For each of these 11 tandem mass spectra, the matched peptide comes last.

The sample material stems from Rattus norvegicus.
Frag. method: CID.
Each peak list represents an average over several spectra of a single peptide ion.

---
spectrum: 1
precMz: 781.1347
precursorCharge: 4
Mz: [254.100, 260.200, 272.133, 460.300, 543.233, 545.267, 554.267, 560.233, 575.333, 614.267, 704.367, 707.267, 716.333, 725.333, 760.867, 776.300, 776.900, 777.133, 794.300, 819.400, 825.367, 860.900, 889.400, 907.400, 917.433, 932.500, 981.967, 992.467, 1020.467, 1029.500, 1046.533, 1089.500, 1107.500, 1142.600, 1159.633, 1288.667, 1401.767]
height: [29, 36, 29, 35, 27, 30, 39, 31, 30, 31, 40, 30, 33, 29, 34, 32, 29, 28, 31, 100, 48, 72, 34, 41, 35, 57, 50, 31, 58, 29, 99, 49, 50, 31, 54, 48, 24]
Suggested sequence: ESHSHESLLSPSSAAEALELNLDEDSIIK
Confidence: 99%
Intensity explained: 92%
Annotated peaks: y2+ at 260.200, y4+ at 460.300, internal PSSAAE at 543.233, b10-H2O++ at 545.267, b10++ at 554.267, b5-H2O+ at 560.233, y5+ at 575.333, y6+ at 704.367, b6+ at 707.267, b14-H2O++ at 716.333, b14++ at 725.333, b15++ at 760.867, b7-H2O+ at 776.300, prec-NH3++++ at 776.900, b7+ at 794.300, y7+ at 819.400, b16++ at 825.367, b17++ at 860.900, b8-H2O+ at 889.400, b8+ at 907.400, b18++ at 917.433, y8+ at 932.500, b19++ at 981.967, b28+++ at 992.467, b9+ at 1020.467, y9-NH3+ at 1029.500, y9+ at 1046.533, b10-H2O+ at 1089.500, b10+ at 1107.500, y10-NH3+ at 1142.600, y10+ at 1159.633, y11+ at 1288.667, y12+ at 1401.767

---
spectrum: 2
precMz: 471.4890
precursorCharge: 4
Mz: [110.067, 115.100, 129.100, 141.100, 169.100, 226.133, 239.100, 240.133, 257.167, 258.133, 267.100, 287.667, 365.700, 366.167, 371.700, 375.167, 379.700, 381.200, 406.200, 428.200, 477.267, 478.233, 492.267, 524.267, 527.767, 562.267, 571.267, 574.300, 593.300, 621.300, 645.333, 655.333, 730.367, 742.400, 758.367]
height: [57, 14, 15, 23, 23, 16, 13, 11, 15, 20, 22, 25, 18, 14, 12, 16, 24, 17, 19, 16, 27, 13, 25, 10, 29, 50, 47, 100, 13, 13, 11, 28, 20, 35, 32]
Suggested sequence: HETRPHPQASPAPAMQK
Confidence: 99%
Intensity explained: 79%
Annotated peaks: a1+ at 110.067, y1-H2O+ at 129.100, internal PA-CO at 141.100, internal PA at 169.100, internal APA at 240.133, b2+ at 267.100, y7++ at 371.700, b6++ at 379.700, b10+++ at 381.200, y3+ at 406.200, b7++ at 428.200, y4+ at 477.267, internal TRPH at 492.267, b4+ at 524.267, b9++ at 527.767, b10-H2O++ at 562.267, b10++ at 571.267, y5+ at 574.300, b5+ at 621.300, y6+ at 645.333, b12++ at 655.333, b14-H2O++ at 730.367, y7+ at 742.400, b6+ at 758.367

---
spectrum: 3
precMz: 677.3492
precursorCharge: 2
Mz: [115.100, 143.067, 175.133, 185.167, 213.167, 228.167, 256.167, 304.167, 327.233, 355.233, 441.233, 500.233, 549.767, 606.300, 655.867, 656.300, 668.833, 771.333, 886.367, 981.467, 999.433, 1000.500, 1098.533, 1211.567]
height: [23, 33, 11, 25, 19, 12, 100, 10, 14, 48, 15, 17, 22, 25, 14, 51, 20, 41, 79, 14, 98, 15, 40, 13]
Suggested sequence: LAAVLYCYFYK
Confidence: 90%
Intensity explained: 59%
Annotated peaks: a3+ at 228.167, b3+ at 256.167, a4+ at 327.233, b4+ at 355.233, y7++ at 500.233, y8++ at 549.767, prec-NH3++ at 668.833, y6+ at 886.367, y7+ at 999.433, y8+ at 1098.533

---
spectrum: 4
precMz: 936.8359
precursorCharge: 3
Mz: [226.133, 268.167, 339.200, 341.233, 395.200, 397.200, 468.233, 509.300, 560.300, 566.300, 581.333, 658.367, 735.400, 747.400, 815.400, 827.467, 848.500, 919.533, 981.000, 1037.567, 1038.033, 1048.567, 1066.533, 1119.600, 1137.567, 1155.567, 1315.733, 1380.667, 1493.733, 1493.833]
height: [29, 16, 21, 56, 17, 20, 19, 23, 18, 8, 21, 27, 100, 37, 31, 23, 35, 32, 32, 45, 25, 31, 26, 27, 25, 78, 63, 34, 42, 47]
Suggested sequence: Q(pyro)PTLHGPTPATAPQLPVAEALPEPAPPK
Confidence: 90%
Intensity explained: 79%
Annotated peaks: internal PVA at 268.167, internal PQL at 339.200, y5+ at 509.300, b5+ at 560.300, internal PATAPQ at 566.300, internal PVAEAL at 581.333, y13++ at 658.367, y7+ at 735.400, b15++ at 747.400, b8+ at 815.400, y16++ at 827.467, y8+ at 848.500, y9+ at 919.533, b20++ at 981.000, b21++ at 1037.567, y10+ at 1048.567, b11-H2O+ at 1066.533, y11+ at 1119.600, b12-H2O+ at 1137.567, b12+ at 1155.567, y13+ at 1315.733, b14+ at 1380.667, b15+ at 1493.733

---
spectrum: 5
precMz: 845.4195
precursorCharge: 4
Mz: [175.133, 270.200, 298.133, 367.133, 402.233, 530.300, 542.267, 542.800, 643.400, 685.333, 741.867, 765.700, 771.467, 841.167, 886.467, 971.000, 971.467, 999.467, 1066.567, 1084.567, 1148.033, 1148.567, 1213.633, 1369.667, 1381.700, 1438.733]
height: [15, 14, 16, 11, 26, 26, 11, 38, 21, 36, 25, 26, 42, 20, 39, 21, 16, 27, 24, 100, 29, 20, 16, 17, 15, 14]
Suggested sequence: RLPHNATTGYEELLSEEGPAEPTDGALQGGLR
Confidence: 90%
Intensity explained: 87%
Annotated peaks: b2+ at 270.200, y4+ at 402.233, y5+ at 530.300, y11++ at 542.800, y6+ at 643.400, b12++ at 685.333, b13++ at 741.867, b21+++ at 765.700, y8+ at 771.467, prec-NH3++++ at 841.167, y9+ at 886.467, b17++ at 971.000, b18++ at 999.467, y11-H2O+ at 1066.567, y11+ at 1084.567, b21++ at 1148.033, y12+ at 1213.633, b12+ at 1369.667, y14+ at 1381.700, y15+ at 1438.733

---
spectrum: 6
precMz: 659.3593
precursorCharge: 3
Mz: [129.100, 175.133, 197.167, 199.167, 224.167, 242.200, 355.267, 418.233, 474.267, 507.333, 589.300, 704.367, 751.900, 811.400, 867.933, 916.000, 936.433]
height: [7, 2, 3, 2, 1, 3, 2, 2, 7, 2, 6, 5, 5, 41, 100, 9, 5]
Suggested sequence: KLIGYRPLVTMDDAVER
Confidence: 90%
Intensity explained: 83%
Annotated peaks: b2-H2O+ at 224.167, b3+ at 355.267, y4+ at 474.267, y5+ at 589.300, b13++ at 751.900, y14++ at 811.400, y15++ at 867.933, y8+ at 936.433

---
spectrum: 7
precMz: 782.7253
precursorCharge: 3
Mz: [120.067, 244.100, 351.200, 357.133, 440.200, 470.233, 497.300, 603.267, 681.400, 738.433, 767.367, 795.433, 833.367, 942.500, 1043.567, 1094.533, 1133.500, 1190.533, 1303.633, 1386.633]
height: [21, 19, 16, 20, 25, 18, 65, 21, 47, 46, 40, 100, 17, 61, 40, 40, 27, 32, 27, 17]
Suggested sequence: PGGLDYSSGEGLGLTFGGPSPGPVK
Confidence: 90%
Intensity explained: 75%
Annotated peaks: internal PGPV at 351.200, b5+ at 440.200, y5+ at 497.300, b6+ at 603.267, y7+ at 681.400, y8+ at 738.433, y9+ at 795.433, y10+ at 942.500, y11+ at 1043.567, b12+ at 1133.500, b13+ at 1190.533, b14+ at 1303.633, b15-H2O+ at 1386.633

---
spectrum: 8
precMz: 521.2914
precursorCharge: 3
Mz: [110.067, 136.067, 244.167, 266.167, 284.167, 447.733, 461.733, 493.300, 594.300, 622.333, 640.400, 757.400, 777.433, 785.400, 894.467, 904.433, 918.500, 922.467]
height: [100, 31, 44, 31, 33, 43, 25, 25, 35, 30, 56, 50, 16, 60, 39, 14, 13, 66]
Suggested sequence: RLNHTYHPVSLPK
Confidence: 90%
Intensity explained: 61%
Annotated peaks: y2+ at 244.167, b7++ at 461.733, b10-H2O++ at 594.300, b5+ at 622.333, y6+ at 640.400, a6+ at 757.400, y7+ at 777.433, b6+ at 785.400, a7+ at 894.467, b7-H2O+ at 904.433, b7+ at 922.467

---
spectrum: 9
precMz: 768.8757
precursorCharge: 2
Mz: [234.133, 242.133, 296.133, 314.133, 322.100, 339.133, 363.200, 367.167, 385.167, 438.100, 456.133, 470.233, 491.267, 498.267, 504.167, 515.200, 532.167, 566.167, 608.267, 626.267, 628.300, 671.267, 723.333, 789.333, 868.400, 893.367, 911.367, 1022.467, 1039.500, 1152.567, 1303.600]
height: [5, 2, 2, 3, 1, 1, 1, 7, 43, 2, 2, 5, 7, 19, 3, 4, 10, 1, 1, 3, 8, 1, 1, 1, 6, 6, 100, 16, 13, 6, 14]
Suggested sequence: Q(pyro)TTALQPWHGAESK
Confidence: 90%
Intensity explained: 45%
Annotated peaks: b3-H2O+ at 296.133, b3+ at 314.133, y3+ at 363.200, b4-H2O+ at 367.167, b4+ at 385.167, b5+ at 498.267, y6+ at 628.300, y9-NH3+ at 1022.467, y9+ at 1039.500, y10+ at 1152.567, b12+ at 1303.600

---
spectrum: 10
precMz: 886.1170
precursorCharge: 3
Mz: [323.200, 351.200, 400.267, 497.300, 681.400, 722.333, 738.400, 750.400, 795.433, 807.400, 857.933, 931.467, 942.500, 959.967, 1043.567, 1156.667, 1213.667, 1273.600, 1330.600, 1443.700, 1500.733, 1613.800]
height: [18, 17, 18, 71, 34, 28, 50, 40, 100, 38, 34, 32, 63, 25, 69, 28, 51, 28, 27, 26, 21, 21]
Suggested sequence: GPRPGGLDYSSGEGLGLTFGGPSPGPVK
Confidence: 90%
Intensity explained: 98%
Annotated peaks: internal PGPV at 351.200, y4+ at 400.267, y5+ at 497.300, y7+ at 681.400, b15++ at 722.333, y8+ at 738.400, b8+ at 750.400, y9+ at 795.433, b17++ at 807.400, b18++ at 857.933, b19++ at 931.467, y10+ at 942.500, b20++ at 959.967, y11+ at 1043.567, y12+ at 1156.667, y13+ at 1213.667, b13+ at 1273.600, b14+ at 1330.600, b15+ at 1443.700, b16+ at 1500.733, b17+ at 1613.800

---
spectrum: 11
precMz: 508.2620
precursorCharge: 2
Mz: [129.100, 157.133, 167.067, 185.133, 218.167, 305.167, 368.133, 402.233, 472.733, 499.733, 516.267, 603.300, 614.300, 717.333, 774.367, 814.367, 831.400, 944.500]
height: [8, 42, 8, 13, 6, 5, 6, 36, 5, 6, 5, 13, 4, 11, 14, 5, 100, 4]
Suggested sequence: ALGGNSNPSAK
Confidence: 99%
Intensity explained: 91%
Annotated peaks: y1-H2O+ at 129.100, a2+ at 157.133, b2+ at 185.133, y4+ at 402.233, y10++ at 472.733, prec-NH3++ at 499.733, y5+ at 516.267, y6+ at 603.300, b7+ at 614.300, y7+ at 717.333, y8+ at 774.367, y9-NH3+ at 814.367, y9+ at 831.400, y10+ at 944.500